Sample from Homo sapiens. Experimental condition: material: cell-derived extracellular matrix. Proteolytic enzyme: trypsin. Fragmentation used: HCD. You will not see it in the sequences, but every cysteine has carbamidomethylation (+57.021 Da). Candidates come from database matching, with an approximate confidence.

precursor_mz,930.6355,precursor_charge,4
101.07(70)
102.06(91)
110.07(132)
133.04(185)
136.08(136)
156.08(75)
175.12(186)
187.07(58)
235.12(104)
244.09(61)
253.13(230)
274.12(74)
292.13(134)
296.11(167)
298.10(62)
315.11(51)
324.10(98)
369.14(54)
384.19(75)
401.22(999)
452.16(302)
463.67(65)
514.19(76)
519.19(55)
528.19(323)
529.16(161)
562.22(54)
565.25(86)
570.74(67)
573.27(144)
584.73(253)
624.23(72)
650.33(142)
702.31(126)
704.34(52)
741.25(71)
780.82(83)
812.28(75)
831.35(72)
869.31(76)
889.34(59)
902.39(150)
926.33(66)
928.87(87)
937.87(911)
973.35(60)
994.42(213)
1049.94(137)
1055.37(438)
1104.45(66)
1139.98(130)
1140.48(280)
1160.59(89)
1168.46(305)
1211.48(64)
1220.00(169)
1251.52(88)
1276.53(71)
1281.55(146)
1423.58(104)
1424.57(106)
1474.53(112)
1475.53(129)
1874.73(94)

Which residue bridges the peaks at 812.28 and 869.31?
The difference is 57.03, which corresponds to glycine (G), residue mass 57.02.

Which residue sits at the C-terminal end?
R (arginine).

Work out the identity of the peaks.
175.12 → y1
401.22 → y3
573.27 → y5
702.31 → y6
831.35 → y7
902.39 → y8
1104.45 → y10
1251.52 → y11
1423.58 → y13
780.82 → y14 2+
889.34 → y16 2+
1874.73 → y17
937.87 → y17 2+
994.42 → y18 2+
1139.98 → y20 2+
1220.00 → y21 2+
1276.53 → y22 2+
369.14 → b3
529.16 → b4
741.25 → b6
812.28 → b7
869.31 → b8
926.33 → b9
463.67 → b9 2+
1055.37 → b10
528.19 → b10 2+
1168.46 → b11
584.73 → b11 2+
1281.55 → b12
384.19 → y3-NH3
928.87 → y17-H2O 2+
1049.94 → y19-NH3 2+
1211.48 → y21-NH3 2+
519.19 → b10-H2O 2+
1140.48 → b20-NH3 2+
187.07 → internal-DA
244.09 → internal-DAG
274.12 → internal-IC
292.13 → internal-YQ
296.11 → internal-CY-CO
298.10 → internal-CH
315.11 → internal-PGC
324.10 → internal-CY
452.16 → internal-CYQ
565.25 → internal-ICYQ
624.23 → internal-PGCHGN[+0.9840]
101.07 → imm. Q
102.06 → imm. E
110.07 → imm. H
133.04 → imm. C(cam)
136.08 → imm. Y
1424.57 → y13 isotope

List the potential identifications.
{"ACHCPDAGGELICYQLPGCHGN[+0.9840]FSDAEEGDPER": "99%"}